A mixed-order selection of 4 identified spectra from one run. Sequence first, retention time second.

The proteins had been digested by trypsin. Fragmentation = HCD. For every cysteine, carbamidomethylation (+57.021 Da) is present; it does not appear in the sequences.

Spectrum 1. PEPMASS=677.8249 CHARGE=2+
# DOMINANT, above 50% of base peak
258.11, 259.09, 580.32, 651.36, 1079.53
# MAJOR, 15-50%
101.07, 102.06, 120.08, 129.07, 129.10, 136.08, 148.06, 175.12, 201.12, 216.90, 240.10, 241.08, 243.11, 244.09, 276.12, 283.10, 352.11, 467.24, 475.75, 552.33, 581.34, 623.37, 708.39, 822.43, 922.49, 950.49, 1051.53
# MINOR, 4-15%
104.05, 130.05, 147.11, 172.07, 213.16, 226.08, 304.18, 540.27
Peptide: RFYLAGNQEQE (prob. 0.99)
What each peak is: 258.11 y(2)-18 | 651.36 b(5) | 1079.53 b(9) | 580.32 b(4) | 259.09 y(2)-17 | 822.43 b(7) | 950.49 b(8) | 1051.53 a(9) | 101.07 imm. Q | 467.24 b(3) | 148.06 y(1) | 276.12 y(2) | 708.39 b(6) | 922.49 a(8) | 102.06 imm. E | 136.08 imm. Y | 552.33 a(4) | 623.37 a(5) | 129.07 int AG | 120.08 imm. F | 475.75 b(8)^2+ | 243.11 int NQ | 130.05 y(1)-18 | 172.07 int GN | 540.27 b(9)^2+ | 304.18 b(2)
RT (min): 41.4

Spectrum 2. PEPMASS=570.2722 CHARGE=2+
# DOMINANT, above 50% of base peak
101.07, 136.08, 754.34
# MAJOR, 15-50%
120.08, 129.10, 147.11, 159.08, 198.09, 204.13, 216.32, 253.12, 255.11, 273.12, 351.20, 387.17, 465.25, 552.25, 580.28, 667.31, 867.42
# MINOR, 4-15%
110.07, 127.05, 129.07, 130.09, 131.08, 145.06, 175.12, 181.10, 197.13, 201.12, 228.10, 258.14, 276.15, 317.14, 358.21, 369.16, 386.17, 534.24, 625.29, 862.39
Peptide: GSQISSN(deam)NFGK (prob. 0.85) or GSQISSNN(deam)FGK (prob. 0.10)
These differ only in where the modification sits.
What each peak is for the first candidate: 101.07 imm. Q | 754.34 y(7) | 273.12 b(3) | 255.11 b(3)-18 | 129.10 y(1)-18 | 147.11 y(1) | 867.42 y(8) | 465.25 y(4) | 204.13 y(2) | 351.20 y(3) | 120.08 imm. F | 580.28 y(5) | 667.31 y(6) | 127.05 b(2)-18 | 130.09 y(1)-17 | 145.06 b(2) | 369.16 y(7)-17^2+
RT (min): 24.2

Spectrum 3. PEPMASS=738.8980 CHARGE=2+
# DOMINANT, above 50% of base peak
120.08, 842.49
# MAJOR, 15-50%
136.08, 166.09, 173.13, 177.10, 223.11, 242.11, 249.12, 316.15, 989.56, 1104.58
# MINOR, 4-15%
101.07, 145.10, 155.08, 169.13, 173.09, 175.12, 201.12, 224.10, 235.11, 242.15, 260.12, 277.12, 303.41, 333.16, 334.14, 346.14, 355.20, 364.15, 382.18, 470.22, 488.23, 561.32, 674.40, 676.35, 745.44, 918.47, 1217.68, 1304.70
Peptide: ATSLDFPALSWLR (prob. 0.99)
What each peak is: 842.49 y(7) | 120.08 imm. F | 1104.58 y(9) | 989.56 y(8) | 242.11 b(3)-18 | 316.15 int SLD | 173.13 int SL-28 | 201.12 int SL | 175.12 y(1) | 561.32 y(4) | 155.08 b(2)-18 | 173.09 b(2) | 145.10 a(2) | 745.44 y(6) | 1304.70 y(11) | 260.12 b(3) | 674.40 y(5) | 1217.68 y(10) | 355.20 b(4)-18 | 488.23 b(5) | 470.22 b(5)-18
RT (min): 103.0

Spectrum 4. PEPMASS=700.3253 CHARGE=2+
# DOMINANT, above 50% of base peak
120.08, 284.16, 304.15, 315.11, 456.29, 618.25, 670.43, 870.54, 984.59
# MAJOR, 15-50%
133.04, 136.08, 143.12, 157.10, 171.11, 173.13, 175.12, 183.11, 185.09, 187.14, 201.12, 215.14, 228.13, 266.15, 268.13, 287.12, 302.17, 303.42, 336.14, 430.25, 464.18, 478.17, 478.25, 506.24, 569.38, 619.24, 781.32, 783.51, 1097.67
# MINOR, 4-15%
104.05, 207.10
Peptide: GIFGMIYPGCPST (prob. 0.99)
What each peak is: 315.11 int PGC | 304.15 y(3) | 618.25 y(6) | 120.08 imm. F | 143.12 a(2) | 136.08 imm. Y | 781.32 y(7) | 478.17 int YPGC | 506.24 b(5) | 133.04 imm. C(cam) | 464.18 y(4) | 478.25 a(5) | 336.14 int FGM | 171.11 b(2) | 104.05 imm. M | 207.10 y(2)
RT (min): 89.2